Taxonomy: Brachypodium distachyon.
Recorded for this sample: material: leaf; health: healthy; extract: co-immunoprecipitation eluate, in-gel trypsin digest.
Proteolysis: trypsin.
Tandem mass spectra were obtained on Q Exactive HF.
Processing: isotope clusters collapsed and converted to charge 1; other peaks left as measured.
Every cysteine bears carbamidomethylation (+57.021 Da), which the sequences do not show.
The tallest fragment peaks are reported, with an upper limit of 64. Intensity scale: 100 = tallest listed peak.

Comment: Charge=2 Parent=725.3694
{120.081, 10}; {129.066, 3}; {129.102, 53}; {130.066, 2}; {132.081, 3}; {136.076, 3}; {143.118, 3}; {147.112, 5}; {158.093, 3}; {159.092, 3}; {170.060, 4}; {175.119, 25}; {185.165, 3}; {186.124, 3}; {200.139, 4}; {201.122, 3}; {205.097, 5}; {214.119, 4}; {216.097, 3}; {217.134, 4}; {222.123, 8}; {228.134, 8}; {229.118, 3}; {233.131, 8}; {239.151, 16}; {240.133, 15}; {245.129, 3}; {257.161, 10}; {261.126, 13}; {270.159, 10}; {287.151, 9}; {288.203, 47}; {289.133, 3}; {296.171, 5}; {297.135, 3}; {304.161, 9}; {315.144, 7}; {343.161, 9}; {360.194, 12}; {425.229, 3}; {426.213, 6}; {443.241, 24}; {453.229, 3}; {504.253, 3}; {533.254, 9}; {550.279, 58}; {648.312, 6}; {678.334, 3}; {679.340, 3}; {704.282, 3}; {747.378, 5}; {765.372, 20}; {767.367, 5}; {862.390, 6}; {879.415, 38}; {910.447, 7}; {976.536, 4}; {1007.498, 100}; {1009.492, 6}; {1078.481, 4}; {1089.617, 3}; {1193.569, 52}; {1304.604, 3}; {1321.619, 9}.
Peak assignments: Imm-Y (136.076), y1-NH3 (158.093), Imm-W (159.092), y1 (175.119), DL-CO internal (201.122), DL internal (229.118), b2-H2O (239.151), b2-NH3 (240.133), b2 (257.161), QW-CO internal (287.151), y2 (288.203), QW internal (315.144), NDL internal (343.161), PYV internal (360.194), b3-H2O (425.229), b3-NH3 (426.213), b3 (443.241), y8^2 (504.253), y5 (648.312), y6 (747.378), y7 (910.447), y8 (1007.498), y9 (1193.569), y10-NH3 (1304.604)
Peptide candidates:
#1 KQWPYVMNDLR (99%)
Mods: none; Error: +0.5 ppm; Share of listed intensity explained: 52%; Backbone bonds with an ion: 7 of 10; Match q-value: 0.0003; Protein match: Uncharacterized protein (BRADI_1g25430v3, A0A2K2DL14); Location: 189-199; Organism: Brachypodium distachyon; Observed mass: 1448.724 Da; Residues the ladder does not order: K1-Q2, M7-D9